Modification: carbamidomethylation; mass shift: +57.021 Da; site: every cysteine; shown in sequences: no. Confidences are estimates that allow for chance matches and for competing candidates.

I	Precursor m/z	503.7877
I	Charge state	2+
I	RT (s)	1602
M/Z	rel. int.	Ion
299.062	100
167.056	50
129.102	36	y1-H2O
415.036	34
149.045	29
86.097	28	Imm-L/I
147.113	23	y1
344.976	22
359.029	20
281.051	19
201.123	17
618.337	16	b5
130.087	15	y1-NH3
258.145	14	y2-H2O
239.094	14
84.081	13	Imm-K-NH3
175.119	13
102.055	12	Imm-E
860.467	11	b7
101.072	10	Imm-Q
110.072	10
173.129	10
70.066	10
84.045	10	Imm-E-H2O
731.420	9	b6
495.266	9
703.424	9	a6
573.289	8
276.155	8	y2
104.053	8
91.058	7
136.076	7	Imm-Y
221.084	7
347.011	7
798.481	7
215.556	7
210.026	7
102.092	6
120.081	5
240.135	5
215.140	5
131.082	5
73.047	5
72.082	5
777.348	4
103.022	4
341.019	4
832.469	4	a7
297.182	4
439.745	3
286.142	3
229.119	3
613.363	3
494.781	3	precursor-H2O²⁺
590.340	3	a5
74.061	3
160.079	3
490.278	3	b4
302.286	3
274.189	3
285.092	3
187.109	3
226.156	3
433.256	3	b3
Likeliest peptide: RYLGQLEK
Conf.: high, 95%
Could also be: nothing close
Precursor error: +0.1 ppm; Bonds covered: 5 of 7; Protein: biotin carboxylase (ACC, D7G4Z4); Residues: 488-495; Protein's organism: Ectocarpus siliculosus; Precursor neutral mass: 1005.561 Da; Stretches of unproven order: R1-L3

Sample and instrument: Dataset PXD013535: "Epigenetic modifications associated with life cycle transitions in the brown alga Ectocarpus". Sample organism: Ectocarpus siliculosus. Recorded for this sample: strain: Ec32; material: histones from isolated nuclei; extract: acid-extracted histones, SDS-PAGE gel band, protease digest. The protease here was trypsin. Acquired on Q Exactive HF-X with HCD.